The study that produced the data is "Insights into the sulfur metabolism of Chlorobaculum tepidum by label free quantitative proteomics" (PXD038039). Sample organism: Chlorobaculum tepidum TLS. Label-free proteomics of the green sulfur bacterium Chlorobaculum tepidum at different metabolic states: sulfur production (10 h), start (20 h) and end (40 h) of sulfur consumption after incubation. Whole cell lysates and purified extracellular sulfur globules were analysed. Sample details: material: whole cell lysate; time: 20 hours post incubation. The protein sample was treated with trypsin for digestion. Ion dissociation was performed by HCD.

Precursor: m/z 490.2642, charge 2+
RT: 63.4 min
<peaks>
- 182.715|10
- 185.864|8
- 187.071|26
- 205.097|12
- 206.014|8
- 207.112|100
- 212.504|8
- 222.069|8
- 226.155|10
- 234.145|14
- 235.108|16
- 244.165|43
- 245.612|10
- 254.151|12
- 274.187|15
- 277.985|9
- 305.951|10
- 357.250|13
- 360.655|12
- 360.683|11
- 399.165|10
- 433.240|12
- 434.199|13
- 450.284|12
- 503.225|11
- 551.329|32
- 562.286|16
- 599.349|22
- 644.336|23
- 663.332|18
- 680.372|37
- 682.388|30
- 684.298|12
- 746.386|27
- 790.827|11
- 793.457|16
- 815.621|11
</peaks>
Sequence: DALETFKR, probability 99%
Theoretical neutral mass: 978.5134 Da; Intensity explained: 19%; Cleavages seen: 4 of 7; Protein match: Magnesium transporter MgtE (mgtE, Q8KBD4); Residues whose order the peaks leave open: D1-A2, F6-R8
Assignments:
<peaks>
- 182.715|10 ?
- 185.864|8 ?
- 187.071|26 b2
- 205.097|12 ?
- 206.014|8 ?
- 207.112|100 ?
- 212.504|8 ?
- 222.069|8 ?
- 226.155|10 ?
- 234.145|14 ?
- 235.108|16 ?
- 244.165|43 ?
- 245.612|10 ?
- 254.151|12 ?
- 274.187|15 ?
- 277.985|9 ?
- 305.951|10 ?
- 357.250|13 ?
- 360.655|12 ?
- 360.683|11 ?
- 399.165|10 ?
- 433.240|12 ?
- 434.199|13 ?
- 450.284|12 y3
- 503.225|11 ?
- 551.329|32 y4
- 562.286|16 ?
- 599.349|22 ?
- 644.336|23 ?
- 663.332|18 ?
- 680.372|37 y5
- 682.388|30 ?
- 684.298|12 ?
- 746.386|27 ?
- 790.827|11 ?
- 793.457|16 y6
- 815.621|11 ?
</peaks>